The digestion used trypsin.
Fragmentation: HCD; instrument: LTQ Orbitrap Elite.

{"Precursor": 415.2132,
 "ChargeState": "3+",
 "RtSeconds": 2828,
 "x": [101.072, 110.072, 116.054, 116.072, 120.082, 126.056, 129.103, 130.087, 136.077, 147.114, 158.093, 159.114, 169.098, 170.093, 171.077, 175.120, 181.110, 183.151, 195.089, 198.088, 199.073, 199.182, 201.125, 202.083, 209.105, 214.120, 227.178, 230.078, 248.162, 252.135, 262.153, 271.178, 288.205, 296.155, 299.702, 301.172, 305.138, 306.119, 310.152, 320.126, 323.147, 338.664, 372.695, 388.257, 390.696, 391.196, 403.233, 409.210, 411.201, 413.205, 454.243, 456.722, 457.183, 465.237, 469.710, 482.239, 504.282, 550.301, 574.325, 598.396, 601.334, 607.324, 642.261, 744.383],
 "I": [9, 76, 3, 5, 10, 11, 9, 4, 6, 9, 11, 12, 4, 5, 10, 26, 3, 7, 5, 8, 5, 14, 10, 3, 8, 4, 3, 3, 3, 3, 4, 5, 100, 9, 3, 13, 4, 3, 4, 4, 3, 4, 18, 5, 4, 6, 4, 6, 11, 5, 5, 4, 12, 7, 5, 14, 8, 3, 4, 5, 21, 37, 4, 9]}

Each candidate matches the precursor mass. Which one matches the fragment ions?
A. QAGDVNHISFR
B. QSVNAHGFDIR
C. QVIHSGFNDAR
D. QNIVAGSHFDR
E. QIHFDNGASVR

It's B: QSVNAHGFDIR. How many b and y ions does each candidate match? 1 for A, 8 for B, 1 for C, 1 for D and 1 for E.

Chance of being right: 0.99
Assignments:
| m/z | ion |
|---|---|
| 288.205 | y2 |
| 110.072 | imm. H |
| 607.324 | y5 |
| 175.120 | y1 |
| 372.695 | y6++ |
| 482.239 | b5-H2O |
| 457.183 | int HGFD |
| 411.201 | b4-H2O |
| 158.093 | y1-NH3 |
| 120.082 | imm. F |
| 744.383 | y6 |
| 101.072 | a1 |
| 198.088 | b2-H2O |
| 209.105 | int AH |
| 465.237 | y8++ |
| 409.210 | precursor-H2O+++ |
| 271.178 | y2-NH3 |
| 199.073 | b2-NH3 |
| 469.710 | b9-H2O++ |
| 195.089 | int HG |
| 403.233 | y3 |
| 338.664 | b7-H2O++ |
| 320.126 | int GFD |
| 456.722 | y8-NH3++ |
| 214.120 | int VN |
| 310.152 | b6-H2O++ |
| 323.147 | int NAH |
| 550.301 | y4 |
| 181.110 | int AH-CO |